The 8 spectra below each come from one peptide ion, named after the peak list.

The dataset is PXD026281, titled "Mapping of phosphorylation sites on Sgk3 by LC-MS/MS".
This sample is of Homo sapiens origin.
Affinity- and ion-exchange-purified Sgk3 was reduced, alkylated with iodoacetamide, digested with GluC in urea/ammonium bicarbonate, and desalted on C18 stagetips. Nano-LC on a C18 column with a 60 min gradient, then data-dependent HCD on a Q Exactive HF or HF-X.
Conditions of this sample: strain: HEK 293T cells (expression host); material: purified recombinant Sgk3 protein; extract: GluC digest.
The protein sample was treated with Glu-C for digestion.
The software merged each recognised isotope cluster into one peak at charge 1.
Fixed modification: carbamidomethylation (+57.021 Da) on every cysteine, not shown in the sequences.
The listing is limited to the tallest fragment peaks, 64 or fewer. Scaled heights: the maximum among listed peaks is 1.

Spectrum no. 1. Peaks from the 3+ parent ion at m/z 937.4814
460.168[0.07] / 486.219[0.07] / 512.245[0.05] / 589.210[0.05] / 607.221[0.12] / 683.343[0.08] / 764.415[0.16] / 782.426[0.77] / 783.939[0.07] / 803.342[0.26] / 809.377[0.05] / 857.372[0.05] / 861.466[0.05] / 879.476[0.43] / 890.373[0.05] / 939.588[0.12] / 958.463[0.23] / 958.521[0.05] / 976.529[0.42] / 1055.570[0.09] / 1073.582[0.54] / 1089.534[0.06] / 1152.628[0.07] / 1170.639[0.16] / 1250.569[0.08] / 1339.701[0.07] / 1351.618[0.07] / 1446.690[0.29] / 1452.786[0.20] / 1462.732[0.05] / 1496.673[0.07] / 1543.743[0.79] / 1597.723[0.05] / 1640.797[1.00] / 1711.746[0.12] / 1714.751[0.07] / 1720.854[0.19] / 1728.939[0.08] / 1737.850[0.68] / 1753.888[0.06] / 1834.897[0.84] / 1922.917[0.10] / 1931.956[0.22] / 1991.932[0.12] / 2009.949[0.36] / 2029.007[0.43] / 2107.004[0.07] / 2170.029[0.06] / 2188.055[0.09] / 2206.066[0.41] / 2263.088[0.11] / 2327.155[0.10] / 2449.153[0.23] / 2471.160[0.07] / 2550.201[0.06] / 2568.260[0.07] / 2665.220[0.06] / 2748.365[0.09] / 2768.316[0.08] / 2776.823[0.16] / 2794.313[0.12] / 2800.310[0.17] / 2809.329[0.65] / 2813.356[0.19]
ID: LHLVM[+15.9949]TAPPPPPPPVYEPVSYHVQE
Estimated confidence: 90%
Modified residues: oxidation on M5
Chemical formula: C132H196N30O36S
Bond coverage: 10 of 24
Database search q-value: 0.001
From protein: Ezrin (EZR, P15311)
Location: 463-487
Peak labels:
512.245  y4
683.343  PPPVYE internal
764.415  b7-H2O
782.426  b7
861.466  b8-H2O
879.476  b8
958.463  y8
958.521  b9-H2O
976.529  b9
1055.570  b10-H2O
1073.582  b10
1152.628  b11-H2O
1170.639  b11
1250.569  y10
1446.690  y12
1543.743  y13
1640.797  y14
1737.850  y15
1834.897  y16
1931.956  y17
2029.007  y18

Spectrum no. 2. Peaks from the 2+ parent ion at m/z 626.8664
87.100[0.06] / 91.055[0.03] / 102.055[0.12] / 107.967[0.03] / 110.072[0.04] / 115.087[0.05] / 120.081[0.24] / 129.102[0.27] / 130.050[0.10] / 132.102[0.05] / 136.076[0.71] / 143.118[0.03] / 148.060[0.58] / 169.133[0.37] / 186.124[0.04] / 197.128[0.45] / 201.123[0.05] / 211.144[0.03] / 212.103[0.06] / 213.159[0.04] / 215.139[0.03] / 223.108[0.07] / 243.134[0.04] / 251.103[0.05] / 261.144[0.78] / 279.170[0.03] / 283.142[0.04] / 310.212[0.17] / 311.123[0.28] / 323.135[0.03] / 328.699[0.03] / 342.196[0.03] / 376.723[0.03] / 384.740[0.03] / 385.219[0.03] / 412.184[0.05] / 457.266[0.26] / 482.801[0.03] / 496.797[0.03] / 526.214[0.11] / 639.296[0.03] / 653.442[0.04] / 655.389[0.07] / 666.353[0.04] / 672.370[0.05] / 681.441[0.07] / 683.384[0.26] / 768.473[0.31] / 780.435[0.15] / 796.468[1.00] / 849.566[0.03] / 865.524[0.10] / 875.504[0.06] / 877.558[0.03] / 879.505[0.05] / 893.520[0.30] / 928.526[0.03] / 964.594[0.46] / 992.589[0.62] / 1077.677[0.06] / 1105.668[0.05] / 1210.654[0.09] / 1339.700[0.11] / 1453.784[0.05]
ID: DLRQGLLPVLE
Estimated confidence: 99%
Modified residues: none
Chemical formula: C56H97N15O17
Bond coverage: 6 of 10
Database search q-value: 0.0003
Peak labels:
102.055  immonium E
130.050  y1-H2O
148.060  y1
169.133  PV-CO internal
197.128  PV internal
201.123  a2
211.144  LP internal
213.159  VL internal
243.134  y2-H2O
261.144  y2
310.212  LPV internal
342.196  b6^2
385.219  b3
457.266  y4
496.797  b9^2
655.389  a6
666.353  b6-NH3
683.384  b6
768.473  a7
796.468  b7
865.524  a8
875.504  b8-H2O
893.520  b8
964.594  a9
992.589  b9
1077.677  a10
1105.668  b10

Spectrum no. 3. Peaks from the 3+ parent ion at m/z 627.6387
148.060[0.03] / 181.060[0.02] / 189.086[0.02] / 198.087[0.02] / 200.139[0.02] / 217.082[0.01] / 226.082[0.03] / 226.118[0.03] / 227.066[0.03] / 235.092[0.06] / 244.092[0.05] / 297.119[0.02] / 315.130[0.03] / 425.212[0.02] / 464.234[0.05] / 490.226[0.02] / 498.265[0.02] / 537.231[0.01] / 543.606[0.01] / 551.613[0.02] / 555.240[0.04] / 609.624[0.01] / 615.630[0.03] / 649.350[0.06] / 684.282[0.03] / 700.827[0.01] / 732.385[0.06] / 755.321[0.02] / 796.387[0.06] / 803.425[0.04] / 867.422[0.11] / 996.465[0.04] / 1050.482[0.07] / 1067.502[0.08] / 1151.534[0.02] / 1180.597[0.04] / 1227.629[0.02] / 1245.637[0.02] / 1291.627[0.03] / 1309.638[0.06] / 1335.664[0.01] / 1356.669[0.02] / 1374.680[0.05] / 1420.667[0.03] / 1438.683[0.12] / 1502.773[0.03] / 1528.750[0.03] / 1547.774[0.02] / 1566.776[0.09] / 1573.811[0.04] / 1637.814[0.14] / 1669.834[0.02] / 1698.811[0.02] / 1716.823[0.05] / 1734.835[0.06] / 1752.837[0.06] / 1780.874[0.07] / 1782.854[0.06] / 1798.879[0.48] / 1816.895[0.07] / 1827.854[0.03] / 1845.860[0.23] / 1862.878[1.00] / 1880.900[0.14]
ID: QDAKEEANKAM[+15.9949]GKKTSE
Estimated confidence: 99%
Modified residues: oxidation on M11
Chemical formula: C75H129N23O31S
Bond coverage: 13 of 16
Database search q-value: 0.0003
From protein: Peptidyl-prolyl cis-trans isomerase FKBP5 (FKBP5, Q13451)
Location: 419-435
Peak labels:
148.060  y1
217.082  y2-H2O
226.082  b2-H2O
227.066  b2-NH3
235.092  y2
244.092  b2
297.119  b3-H2O
315.130  b3
425.212  b4-H2O
464.234  y4
498.265  y9^2
555.240  b5-NH3
649.350  y6
684.282  b6-NH3
700.827  b13-NH3^2
732.385  y7-CH4SO
755.321  b7-NH3
796.387  y7
803.425  y8-CH4SO
867.422  y8
996.465  b9-H2O
1067.502  b10-H2O
1180.597  y11
1245.637  y12-CH4SO
1291.627  y12-H2O
1309.638  y12
1374.680  y13-CH4SO
1420.667  y13-H2O
1438.683  y13
1502.773  y14-CH4SO
1528.750  b14-NH3
1566.776  y14
1573.811  y15-CH4SO
1637.814  y15
1716.823  b16-NH3
1734.835  y16-H2O
1752.837  y16
1880.900  prec

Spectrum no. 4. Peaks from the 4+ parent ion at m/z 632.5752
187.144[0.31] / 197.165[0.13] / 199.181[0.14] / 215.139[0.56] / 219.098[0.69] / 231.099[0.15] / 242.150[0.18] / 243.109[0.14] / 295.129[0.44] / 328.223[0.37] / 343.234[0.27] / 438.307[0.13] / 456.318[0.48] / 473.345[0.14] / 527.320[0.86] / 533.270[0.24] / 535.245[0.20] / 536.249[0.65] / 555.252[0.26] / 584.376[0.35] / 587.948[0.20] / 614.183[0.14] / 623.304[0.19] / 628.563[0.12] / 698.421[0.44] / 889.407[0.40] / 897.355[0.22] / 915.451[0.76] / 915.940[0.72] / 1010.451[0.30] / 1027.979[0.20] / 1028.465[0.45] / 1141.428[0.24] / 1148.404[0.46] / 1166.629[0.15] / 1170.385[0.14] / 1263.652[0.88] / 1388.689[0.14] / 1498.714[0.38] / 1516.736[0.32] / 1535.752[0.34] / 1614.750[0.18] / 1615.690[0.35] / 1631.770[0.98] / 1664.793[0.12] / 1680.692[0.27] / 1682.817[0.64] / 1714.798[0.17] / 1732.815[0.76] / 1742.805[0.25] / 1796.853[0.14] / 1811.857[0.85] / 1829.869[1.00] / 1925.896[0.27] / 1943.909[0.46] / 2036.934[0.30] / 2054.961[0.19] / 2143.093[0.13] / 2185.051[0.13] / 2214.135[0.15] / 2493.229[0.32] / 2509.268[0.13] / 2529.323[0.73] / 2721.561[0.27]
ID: KTIIQNPTDQQKKDHEKAEFE
Estimated confidence: 99%
Modified residues: none
Chemical formula: C109H175N31O38
Bond coverage: 11 of 20
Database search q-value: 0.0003
From protein: Proliferation-associated protein 2G4 (PA2G4, Q9UQ80)
Location: 199-219
Peak labels:
187.144  TI-CO internal
215.139  TI internal
242.150  IQ internal
243.109  QN internal
295.129  y2
328.223  TII internal
343.234  b3
438.307  b4-H2O
456.318  b4
584.376  b5
623.304  y5
698.421  b6
889.407  y7
1027.979  y17-NH3^2
1388.689  y11
1516.736  y12
1614.750  y13-NH3
1631.770  y13
1714.798  y14-H2O
1732.815  y14
1811.857  y15-H2O
1829.869  y15
1925.896  y16-H2O
1943.909  y16
2054.961  y17-NH3
2185.051  y18

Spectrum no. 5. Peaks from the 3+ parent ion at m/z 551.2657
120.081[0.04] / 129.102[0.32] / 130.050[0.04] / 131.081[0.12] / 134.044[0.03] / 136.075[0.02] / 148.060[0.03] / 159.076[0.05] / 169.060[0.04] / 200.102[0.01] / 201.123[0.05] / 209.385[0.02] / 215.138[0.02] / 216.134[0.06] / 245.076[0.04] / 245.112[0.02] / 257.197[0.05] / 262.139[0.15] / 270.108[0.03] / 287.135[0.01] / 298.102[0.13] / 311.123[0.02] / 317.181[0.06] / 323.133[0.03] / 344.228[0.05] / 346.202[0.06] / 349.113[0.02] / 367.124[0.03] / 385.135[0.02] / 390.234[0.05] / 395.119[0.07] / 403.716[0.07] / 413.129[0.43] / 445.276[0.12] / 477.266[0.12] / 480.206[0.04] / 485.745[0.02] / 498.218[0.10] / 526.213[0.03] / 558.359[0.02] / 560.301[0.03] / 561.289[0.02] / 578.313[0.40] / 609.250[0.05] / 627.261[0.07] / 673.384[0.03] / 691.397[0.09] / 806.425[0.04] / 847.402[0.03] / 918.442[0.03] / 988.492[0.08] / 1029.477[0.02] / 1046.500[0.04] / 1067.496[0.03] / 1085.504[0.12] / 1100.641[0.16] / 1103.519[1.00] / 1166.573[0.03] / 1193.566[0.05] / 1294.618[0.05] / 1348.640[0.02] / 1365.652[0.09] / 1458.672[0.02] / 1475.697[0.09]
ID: SAQATFQAHRDKYE
Estimated confidence: 90%
Modified residues: none
Chemical formula: C71H106N22O24
Bond coverage: 9 of 13
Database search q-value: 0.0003
From protein: Arfaptin-2 (ARFIP2, P53365)
Location: 260-273
Peak labels:
120.081  immonium F
130.050  y1-H2O
131.081  a2
136.075  immonium Y
148.060  y1
159.076  b2
270.108  b3-NH3
287.135  b3
311.123  y2
847.402  y6
918.442  y7
1029.477  y8-NH3
1046.500  y8
1193.566  y9
1294.618  y10
1365.652  y11
1475.697  y12-H2O

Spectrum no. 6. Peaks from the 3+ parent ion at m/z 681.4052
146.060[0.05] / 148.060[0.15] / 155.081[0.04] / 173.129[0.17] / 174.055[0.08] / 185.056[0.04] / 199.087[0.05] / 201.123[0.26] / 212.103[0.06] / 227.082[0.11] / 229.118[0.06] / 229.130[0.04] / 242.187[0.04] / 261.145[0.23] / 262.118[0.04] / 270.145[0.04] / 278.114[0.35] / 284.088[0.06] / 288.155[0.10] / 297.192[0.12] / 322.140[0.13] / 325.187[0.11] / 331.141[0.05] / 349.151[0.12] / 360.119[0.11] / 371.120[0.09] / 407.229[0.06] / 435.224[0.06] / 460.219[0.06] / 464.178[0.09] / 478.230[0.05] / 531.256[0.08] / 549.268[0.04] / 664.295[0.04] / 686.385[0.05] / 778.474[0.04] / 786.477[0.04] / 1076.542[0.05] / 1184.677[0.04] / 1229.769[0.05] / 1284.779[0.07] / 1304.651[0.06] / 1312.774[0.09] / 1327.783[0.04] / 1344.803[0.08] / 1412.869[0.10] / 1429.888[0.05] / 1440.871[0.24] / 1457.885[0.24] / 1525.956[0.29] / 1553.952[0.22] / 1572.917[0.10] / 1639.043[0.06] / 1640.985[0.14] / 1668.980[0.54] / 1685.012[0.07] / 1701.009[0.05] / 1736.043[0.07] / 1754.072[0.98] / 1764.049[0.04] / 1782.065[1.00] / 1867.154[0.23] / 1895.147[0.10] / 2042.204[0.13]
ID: IDIKKYARVEKIPGGIIE
Estimated confidence: 90%
Modified residues: none
Chemical formula: C94H160N24O26
Bond coverage: 8 of 17
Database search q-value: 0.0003
From protein: T-complex protein 1 subunit gamma (CCT3, P49368)
Location: 193-210
Peak labels:
148.060  y1
201.123  a2
212.103  PGG internal
229.118  b2
261.145  y2
325.187  IPGG internal
1327.783  b11-NH3
1344.803  b11
1429.888  a12
1457.885  b12
1572.917  y14
1640.985  a15
1668.980  b15
1701.009  y15
1754.072  a16
1764.049  b16-H2O
1782.065  b16
1867.154  a17
1895.147  b17
2042.204  prec

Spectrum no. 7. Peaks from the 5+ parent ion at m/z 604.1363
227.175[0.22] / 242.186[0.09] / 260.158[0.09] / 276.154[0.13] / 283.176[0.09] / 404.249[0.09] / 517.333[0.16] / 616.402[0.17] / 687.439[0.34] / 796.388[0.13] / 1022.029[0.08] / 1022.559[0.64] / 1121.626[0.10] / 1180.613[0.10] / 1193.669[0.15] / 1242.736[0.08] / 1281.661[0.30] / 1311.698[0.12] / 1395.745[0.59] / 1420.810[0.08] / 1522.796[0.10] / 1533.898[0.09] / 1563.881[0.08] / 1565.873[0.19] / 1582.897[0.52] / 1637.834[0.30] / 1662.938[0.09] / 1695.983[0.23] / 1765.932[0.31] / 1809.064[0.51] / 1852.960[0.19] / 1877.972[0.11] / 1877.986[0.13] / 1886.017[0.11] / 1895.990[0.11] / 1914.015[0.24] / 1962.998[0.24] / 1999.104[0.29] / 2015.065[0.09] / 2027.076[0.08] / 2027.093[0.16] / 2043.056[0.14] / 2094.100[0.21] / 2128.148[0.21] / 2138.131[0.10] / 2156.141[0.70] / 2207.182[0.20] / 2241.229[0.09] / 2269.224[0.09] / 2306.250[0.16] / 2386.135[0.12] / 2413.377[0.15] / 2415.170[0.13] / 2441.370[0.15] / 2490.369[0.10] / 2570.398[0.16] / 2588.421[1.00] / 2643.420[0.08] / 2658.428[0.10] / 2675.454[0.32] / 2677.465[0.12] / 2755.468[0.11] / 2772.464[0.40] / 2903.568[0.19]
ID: LLDSPGKVLLQSKDQITAGNAARKNHLE
Estimated confidence: 90%
Modified residues: none
Chemical formula: C130H222N40O42
Bond coverage: 13 of 27
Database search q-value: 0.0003
From protein: Bifunctional phosphoribosylaminoimidazole carboxylase/phosphoribosylaminoimidazole succinocarboxamide synthetase (PAICS, P22234)
Location: 24-51
Peak labels:
227.175  b2
283.176  PGK internal
1180.613  y11
1281.661  y12
1395.745  y26^2
1522.796  y14
1637.834  y15
1765.932  y16
1852.960  y17
1962.998  y18-H2O
2094.100  y19
2207.182  y20
2306.250  y21
2570.398  y24-H2O
2588.421  y24
2658.428  y25-NH3
2675.454  y25
2772.464  y26-H2O
2903.568  y27

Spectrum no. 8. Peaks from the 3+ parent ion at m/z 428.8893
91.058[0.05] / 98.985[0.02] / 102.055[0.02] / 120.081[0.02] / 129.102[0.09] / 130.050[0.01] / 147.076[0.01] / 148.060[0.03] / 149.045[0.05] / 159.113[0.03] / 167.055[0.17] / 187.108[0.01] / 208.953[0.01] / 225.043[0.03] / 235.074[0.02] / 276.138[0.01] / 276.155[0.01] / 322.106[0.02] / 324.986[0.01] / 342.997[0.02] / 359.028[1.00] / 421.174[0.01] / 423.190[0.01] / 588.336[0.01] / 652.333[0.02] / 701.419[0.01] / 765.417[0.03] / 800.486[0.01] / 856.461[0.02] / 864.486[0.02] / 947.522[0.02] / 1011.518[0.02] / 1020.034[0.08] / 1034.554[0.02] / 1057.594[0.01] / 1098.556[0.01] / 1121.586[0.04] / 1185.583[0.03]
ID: VSSM[+15.9949]VLTKM[+15.9949]KE
Estimated confidence: 90%
Modified residues: oxidation on M4 and oxidation on M9
Chemical formula: C53H97N13O19S2
Bond coverage: 9 of 10
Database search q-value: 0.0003
From protein: Heat shock cognate 71 kDa protein (HSPA8, P11142)
Location: 119-129
Peak labels:
102.055  immonium E
130.050  y1-H2O
148.060  y1
159.113  a2
187.108  b2
276.155  y2
421.174  b4
423.190  y3
588.336  y5-CH4SO
652.333  y5
701.419  y6-CH4SO
765.417  y6
800.486  y7-CH4SO
864.486  y7
947.522  y8-CH4SO
1011.518  y8
1034.554  y9-CH4SO
1098.556  y9
1121.586  y10-CH4SO
1185.583  y10